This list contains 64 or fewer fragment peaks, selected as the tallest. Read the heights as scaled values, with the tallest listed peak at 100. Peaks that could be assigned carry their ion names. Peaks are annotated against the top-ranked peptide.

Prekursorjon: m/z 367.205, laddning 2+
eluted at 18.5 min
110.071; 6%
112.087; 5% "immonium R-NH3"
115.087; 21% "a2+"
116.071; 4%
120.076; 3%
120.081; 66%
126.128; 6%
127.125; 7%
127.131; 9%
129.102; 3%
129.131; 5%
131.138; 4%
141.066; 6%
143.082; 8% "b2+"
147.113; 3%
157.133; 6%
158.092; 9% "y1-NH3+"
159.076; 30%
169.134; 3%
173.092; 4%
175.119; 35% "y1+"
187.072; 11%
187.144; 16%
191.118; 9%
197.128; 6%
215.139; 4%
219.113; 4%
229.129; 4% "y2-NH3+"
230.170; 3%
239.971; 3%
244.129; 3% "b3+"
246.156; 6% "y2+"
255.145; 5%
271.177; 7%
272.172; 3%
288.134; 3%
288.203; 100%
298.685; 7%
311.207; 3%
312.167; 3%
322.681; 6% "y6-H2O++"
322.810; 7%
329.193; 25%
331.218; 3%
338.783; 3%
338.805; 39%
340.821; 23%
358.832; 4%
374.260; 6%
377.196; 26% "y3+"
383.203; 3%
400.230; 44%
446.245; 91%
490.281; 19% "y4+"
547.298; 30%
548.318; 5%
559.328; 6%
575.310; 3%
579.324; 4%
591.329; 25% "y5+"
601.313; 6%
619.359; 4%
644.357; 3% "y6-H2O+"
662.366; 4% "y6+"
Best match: AATLMAR
Conf.: 0.99
Modifications: none | Calculated mass: 732.3952 Da | Bond coverage: 6 of 6 | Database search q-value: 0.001 | Protein match: ESX-1 secretion system protein EccA1 (eccA1, P9WPH9) | Location: 308-314 | Measured neutral mass: 732.395 Da | Residues the ladder does not order: none

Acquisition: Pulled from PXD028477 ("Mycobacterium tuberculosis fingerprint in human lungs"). Organisms in this study: Homo sapiens and Mycobacterium tuberculosis H37Rv. Sample conditions: material: exhaled breath condensate; extract: total protein, trypsin digest. The protease here was trypsin. The data come from Q Exactive HF-X.